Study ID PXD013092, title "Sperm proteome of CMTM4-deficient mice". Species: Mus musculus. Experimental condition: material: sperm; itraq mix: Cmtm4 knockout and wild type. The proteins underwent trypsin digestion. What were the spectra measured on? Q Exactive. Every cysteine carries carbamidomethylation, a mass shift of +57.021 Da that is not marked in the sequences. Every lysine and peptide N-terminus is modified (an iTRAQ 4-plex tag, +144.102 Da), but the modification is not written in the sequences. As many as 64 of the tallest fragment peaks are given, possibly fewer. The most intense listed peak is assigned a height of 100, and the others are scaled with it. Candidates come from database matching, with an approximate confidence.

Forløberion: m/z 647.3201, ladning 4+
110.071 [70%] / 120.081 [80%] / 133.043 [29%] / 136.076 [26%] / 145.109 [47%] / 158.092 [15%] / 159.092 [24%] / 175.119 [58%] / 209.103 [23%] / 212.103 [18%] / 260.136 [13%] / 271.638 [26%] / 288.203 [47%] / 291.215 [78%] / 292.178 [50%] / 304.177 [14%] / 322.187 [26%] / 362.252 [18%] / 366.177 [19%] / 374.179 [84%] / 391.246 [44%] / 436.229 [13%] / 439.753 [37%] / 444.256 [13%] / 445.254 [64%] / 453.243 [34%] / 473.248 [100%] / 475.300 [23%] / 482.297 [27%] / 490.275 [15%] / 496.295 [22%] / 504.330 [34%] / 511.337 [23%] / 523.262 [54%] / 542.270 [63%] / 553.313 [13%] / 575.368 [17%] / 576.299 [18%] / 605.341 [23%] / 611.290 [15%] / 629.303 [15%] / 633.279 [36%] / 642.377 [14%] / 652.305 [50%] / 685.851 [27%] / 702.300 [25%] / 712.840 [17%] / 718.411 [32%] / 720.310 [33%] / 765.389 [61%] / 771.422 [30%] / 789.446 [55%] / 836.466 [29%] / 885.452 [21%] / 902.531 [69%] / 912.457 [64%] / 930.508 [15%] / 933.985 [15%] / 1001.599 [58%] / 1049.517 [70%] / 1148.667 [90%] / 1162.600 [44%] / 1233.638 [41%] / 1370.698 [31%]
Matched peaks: 473.248 -> b3 | 374.179 -> b2 | 120.081 -> imm(F) | 110.071 -> imm(H) | 1049.517 -> y9 | 445.254 -> a3 | 912.457 -> y8 | 765.389 -> y7 | 175.119 -> y1 | 523.262 -> y5 | 652.305 -> y6 | 145.109 -> cleaved tag | 1162.600 -> y10 | 1233.638 -> y11 | 633.279 -> b4 | 720.310 -> b5 | 1370.698 -> y12 | 133.043 -> imm(C(cam)) | 685.851 -> y12^2 | 322.187 -> y2 | 702.300 -> b5-H2O | 209.103 -> int(HA) | 885.452 -> y17^2 | 212.103 -> int(PGG) | 712.840 -> b13^2 | 933.985 -> y18^2 | 158.092 -> y1-NH3 | 304.177 -> y2-H2O | 436.229 -> y4 | 260.136 -> b1
Suggested sequence: DNVCSPGGATIHALHFLESGGFR - 99%
Modifications: only the fixed ones; Error: -2.1 ppm; Intensity explained: 53%; Precursor neutral mass: 2585.251 Da; Residues whose order the peaks leave open: G7-I11